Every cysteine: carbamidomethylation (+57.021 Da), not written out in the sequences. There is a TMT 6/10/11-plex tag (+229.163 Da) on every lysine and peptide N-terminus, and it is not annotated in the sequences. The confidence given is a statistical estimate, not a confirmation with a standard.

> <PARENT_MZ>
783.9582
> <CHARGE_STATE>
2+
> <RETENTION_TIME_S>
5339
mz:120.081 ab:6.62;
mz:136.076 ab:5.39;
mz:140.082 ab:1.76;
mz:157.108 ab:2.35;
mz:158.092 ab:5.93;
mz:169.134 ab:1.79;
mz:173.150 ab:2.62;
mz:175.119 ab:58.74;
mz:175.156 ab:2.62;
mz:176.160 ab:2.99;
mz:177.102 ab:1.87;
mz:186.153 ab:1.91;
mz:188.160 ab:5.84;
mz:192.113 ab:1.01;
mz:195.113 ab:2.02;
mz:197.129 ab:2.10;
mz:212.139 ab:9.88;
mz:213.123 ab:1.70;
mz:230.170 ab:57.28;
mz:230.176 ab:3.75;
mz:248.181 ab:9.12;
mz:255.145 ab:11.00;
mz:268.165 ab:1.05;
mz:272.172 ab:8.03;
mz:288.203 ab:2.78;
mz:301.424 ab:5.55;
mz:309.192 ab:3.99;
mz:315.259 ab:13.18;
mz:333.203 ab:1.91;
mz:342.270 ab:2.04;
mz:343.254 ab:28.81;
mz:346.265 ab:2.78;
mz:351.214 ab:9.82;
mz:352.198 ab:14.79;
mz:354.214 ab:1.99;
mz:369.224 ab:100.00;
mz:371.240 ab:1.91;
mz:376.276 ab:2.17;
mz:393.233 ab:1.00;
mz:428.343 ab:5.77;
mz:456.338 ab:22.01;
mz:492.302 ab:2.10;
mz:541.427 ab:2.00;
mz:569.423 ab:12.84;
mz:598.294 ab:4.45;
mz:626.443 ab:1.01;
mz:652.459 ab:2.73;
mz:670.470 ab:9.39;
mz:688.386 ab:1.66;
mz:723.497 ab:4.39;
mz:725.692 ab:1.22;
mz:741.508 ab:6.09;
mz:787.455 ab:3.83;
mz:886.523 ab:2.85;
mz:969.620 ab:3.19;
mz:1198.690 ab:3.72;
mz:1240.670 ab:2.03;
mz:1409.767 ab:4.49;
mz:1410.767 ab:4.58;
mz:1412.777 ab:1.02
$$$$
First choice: LILTALDGGDPPR [0.99]
PTMs: only the fixed ones
Molecular formula: C67[13C]4H120N17[15N]O21
Precursor error: +2.5 ppm
Backbone bonds with an ion: 9 of 12
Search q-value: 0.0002
Order taken from the database: L6-D7, G8-D10
Interpreted peaks:
ion	m/z
y1	175.119
y2	272.172
y3	369.224
y6	598.294
b1	343.254
b2	456.338
b3	569.423
b4	670.470
b5	741.508
b7	969.620
b10	1198.690
y1-H2O	157.108
y1-NH3	158.092
y2-NH3	255.145
y3-H2O	351.214
y3-NH3	352.198
b4-H2O	652.459
b5-H2O	723.497
a1	315.259
a2	428.343
a3	541.427
internal-PP	195.113
tag ion	230.170

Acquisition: The origin of the sample is Mus musculus. The enzyme used for digestion was trypsin. The instrument was Q Exactive HF, and the fragmentation method was HCD.